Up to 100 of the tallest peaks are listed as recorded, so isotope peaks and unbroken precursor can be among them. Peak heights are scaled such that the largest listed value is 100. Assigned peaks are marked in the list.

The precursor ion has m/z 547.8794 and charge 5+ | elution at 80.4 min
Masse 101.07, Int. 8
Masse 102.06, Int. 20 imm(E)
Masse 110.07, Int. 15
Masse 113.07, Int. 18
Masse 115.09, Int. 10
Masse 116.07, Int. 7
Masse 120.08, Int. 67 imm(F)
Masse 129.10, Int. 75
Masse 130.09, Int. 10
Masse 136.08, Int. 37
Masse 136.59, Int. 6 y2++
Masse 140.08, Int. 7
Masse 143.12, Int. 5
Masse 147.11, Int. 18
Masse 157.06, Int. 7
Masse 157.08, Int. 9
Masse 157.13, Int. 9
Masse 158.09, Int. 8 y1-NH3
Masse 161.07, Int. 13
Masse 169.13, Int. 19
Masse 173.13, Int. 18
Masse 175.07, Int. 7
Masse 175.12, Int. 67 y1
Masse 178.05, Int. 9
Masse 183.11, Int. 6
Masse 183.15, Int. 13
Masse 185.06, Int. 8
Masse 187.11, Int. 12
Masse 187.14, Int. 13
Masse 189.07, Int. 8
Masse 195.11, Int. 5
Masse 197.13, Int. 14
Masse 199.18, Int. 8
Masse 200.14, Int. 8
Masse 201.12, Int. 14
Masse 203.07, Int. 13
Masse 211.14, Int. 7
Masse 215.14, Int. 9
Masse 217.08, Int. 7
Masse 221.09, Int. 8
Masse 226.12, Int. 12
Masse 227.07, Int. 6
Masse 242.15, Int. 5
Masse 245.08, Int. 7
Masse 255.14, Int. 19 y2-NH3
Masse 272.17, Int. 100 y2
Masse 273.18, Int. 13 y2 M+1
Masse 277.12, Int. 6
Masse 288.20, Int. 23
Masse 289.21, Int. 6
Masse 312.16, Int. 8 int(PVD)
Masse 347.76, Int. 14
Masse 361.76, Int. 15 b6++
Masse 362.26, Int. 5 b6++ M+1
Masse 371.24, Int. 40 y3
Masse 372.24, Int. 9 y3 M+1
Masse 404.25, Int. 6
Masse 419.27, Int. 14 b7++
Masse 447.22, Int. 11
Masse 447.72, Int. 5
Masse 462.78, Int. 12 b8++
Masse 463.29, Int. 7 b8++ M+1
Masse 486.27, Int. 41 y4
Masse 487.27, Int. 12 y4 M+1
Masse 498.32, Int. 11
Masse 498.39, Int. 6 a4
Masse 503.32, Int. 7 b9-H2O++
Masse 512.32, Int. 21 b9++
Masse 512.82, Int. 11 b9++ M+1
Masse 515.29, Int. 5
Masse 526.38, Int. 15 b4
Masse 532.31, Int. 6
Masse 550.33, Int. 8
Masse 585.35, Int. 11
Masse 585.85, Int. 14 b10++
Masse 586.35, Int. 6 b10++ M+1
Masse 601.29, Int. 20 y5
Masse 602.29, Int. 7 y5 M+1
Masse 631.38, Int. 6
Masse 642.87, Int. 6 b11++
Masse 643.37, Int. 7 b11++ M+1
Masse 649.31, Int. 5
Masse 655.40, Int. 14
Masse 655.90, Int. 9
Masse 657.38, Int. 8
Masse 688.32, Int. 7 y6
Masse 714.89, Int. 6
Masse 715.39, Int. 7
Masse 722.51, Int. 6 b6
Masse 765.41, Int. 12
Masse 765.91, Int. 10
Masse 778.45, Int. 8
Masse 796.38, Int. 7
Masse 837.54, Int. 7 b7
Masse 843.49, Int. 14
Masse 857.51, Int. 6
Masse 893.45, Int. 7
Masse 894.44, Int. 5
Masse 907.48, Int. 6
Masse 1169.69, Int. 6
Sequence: RKKLPVDSVFNKFEDEDSDDVPR 0.99
Mods: none | Error: +1.6 ppm | Share of listed intensity explained: 45% | Bonds covered: 13 of 22 | Source protein: RNA-binding protein 25 (RBM25, P49756) | Residues whose order the peaks leave open: R1-L4, P5-V6, K12-D17

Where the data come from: The origin of the sample is Homo sapiens. Experimental condition: material: peripheral blood mononuclear cells; treatment: inflammatory stimulation; extract: nuclear proteins; method: Q Exactive LC-MS/MS. Protein digestion was performed with trypsin. Ion dissociation was performed by HCD.